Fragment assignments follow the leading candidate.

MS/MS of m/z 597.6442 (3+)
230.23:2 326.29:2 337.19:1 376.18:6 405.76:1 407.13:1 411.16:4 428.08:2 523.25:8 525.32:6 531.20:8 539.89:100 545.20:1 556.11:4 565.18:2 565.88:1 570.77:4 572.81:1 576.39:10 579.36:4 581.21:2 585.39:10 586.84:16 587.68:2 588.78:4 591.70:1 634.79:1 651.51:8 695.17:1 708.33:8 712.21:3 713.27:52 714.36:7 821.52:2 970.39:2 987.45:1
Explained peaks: y1 +K(tmt) (376.18) | y2 +M(ox) (523.25) | y3 +Q (651.51) | y4^2 +K(ac) (411.16) | y6^2 +PC(cam) (539.89) | b3 +(tmt)-EEG (545.20) | b5 +PA (713.27) | b7 +PC(cam) (970.39) | b8^2 +K(ac) (570.77) | y6-17^2 or y6-18^2 (531.20) | b5 13C (714.36)
Best candidate: (tmt)-EEGPAPC(cam)K(ac)QM(ox)K(tmt) - 0.99
PTMs: a TMT 6/10/11-plex tag on the N-terminus, carbamidomethylation on C7, acetylation on K8, oxidation on M10 and a TMT 6/10/11-plex tag on K11 | Chemical formula: C70[13C]8H129N17[15N]2O24S2 | Bonds covered: 6 of 10 | From protein: Ribosomal oxygenase 2 (RIOX2, Q8IUF8) | Protein's organism: Homo sapiens | Precursor neutral mass: 1789.911 Da

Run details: Species of origin: Homo sapiens. Experimental condition: material: cells; health: high grade serous ovarian cancer; extract: acetyl-lysine peptide enrichment (acetylome); multiplexed conditions: cell line pairs (platinum-sensitive and resistant), carboplatin 8 h, 24 h or vehicle, plus bridge channel. The peptides come from proteins digested with trypsin. These are CID spectra acquired on Orbitrap Fusion. MS2 resolution: low (0.5 m/z tolerance).